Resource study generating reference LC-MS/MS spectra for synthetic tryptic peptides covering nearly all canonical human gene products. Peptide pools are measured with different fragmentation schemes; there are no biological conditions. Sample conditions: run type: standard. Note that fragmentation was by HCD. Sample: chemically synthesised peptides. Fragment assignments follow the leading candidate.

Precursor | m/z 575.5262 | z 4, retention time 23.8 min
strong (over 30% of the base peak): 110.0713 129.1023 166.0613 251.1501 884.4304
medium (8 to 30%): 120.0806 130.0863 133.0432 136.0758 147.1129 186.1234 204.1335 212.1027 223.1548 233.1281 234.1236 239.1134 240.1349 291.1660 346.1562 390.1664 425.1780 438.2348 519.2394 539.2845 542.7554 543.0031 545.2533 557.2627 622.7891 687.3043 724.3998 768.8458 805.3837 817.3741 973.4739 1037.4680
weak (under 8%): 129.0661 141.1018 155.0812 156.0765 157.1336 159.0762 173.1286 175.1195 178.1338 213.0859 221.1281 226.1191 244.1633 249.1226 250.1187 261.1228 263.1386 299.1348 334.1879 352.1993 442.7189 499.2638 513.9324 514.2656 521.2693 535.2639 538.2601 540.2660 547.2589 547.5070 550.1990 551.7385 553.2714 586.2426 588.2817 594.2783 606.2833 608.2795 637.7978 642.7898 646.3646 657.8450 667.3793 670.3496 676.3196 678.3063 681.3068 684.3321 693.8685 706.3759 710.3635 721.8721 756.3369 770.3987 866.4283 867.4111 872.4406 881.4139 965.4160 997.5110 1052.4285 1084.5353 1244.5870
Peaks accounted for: 147.1129 = y1, 204.1335 = y2, 291.1660 = y3, 438.2348 = y4, 539.2845 = y5, 667.3793 = y6, 334.1879 = y6^2+, 724.3998 = y7, 884.4304 = y8, 442.7189 = y8^2+, 997.5110 = y9, 499.2638 = y9^2+, 1084.5353 = y10, 1244.5870 = y11, 622.7891 = y11^2+, 687.3043 = y12^2+, 768.8458 = y13^2+, 817.3741 = y14^2+, 545.2533 = y14^3+, 881.4139 = y15^2+, 547.2589 = y19^4+, 251.1501 = b2, 352.1993 = b3, 538.2601 = b5, 608.2795 = b10^2+, 129.1023 = y1-H2O, 130.0863 = y1-NH3, 186.1234 = y2-H2O, 521.2693 = y5-H2O, 706.3759 = y7-H2O, 866.4283 = y8-H2O, 867.4111 = y8-NH3, 678.3063 = y12-H2O^2+, 642.7898 = b11-H2O^2+, 223.1548 = a2, 159.0762 = int(TG), 221.1281 = int(TF-CO), 233.1281 = int(PY-CO), 239.1134 = int(HT), 249.1226 = int(TF), 261.1228 = int(PY), 346.1562 = int(C(cam)GK), 390.1664 = int(PYE), 425.1780 = int(HTGE), 550.1990 = int(PYEC(cam)), 110.0713 = imm(H), 120.0806 = imm(F), 133.0432 = imm(C(cam)), 136.0758 = imm(Y), 547.5070 = y19^4+ isotope
Ranking:
1. IHTGEKPYEC(cam)SIC(cam)GKTFSGK	99%
Chemical formula: C99H155N27O32S2; Monoisotopic mass: 2298.0773 Da; Error: -0.7 ppm; Share of listed intensity explained: 67%; Bond coverage: 18 of 19; Neutral mass: 2298.076 Da